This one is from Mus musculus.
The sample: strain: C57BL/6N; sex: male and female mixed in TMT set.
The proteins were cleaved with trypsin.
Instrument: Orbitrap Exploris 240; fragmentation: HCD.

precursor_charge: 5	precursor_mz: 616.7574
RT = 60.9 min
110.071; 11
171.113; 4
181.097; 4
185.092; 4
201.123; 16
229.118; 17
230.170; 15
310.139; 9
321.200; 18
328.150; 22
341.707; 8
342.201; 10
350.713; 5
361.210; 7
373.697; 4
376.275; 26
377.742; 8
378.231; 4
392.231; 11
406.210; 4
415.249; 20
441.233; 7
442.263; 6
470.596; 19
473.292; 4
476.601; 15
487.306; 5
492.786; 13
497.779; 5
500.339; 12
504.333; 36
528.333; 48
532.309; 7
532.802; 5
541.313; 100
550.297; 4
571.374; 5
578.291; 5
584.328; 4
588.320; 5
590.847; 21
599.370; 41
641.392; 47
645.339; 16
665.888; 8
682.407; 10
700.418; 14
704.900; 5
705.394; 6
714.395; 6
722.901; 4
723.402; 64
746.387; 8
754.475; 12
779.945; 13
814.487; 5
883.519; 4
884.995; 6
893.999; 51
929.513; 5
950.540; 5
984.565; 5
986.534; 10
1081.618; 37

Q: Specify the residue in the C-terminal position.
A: Lysine, i.e. K.

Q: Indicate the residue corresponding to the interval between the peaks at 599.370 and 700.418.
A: The spacing comes out at 101.048. That corresponds to threonine (T), residue mass 101.048.

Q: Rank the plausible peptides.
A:
1. [+229.1629]-AGGLATTGDK[+229.1629]DILDIVPTEIHQK[+229.1629] - 0.99

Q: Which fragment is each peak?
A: 110.071 immonium H, 171.113 GL internal, 201.123 DI-CO internal, 229.118 DI internal, 230.170 whole tag, 310.139 PTE-H2O internal, 321.200 y3++, 328.150 PTE internal, 342.201 DIL internal, 361.210 y7+++, 376.275 y1, 377.742 y4++, 415.249 b3, 441.233 PTEI internal, 442.263 y5++, 473.292 DK[+229.1629] internal, 487.306 y2-NH3, 492.786 y6++, 500.339 a4, 504.333 y2, 528.333 b4, 532.309 y7-H2O++, 532.802 y7-NH3++, 541.313 y7++, 571.374 a5, 578.291 PTEIH internal, 588.320 DK[+229.1629]D internal, 590.847 y8++, 599.370 b5, 641.392 y3, 645.339 GDK[+229.1629]D internal, 665.888 b10++, 682.407 b6-H2O, 700.418 b6, 704.900 y10++, 714.395 b11-H2O++, 723.402 b11++, 754.475 y4, 779.945 b12++, 883.519 y5, 884.995 b14-H2O++, 893.999 b14++, 950.540 b15++, 984.565 y6, 1081.618 y7

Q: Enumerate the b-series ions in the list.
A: b3, b4, b5, b6, b10, b11, b12, b14 and b15.

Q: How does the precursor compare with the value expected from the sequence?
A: The calculated value is m/z 616.7579, and the resulting error is -0.9 ppm.

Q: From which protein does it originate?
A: Fructose-1,6-bisphosphatase 1 (Fbp1, Q9QXD6), residues 292 to 314; the same sequence is also encoded elsewhere (other genes: 1).

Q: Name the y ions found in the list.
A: y1, y2, y3, y4, y5, y6, y7, y8 and y10.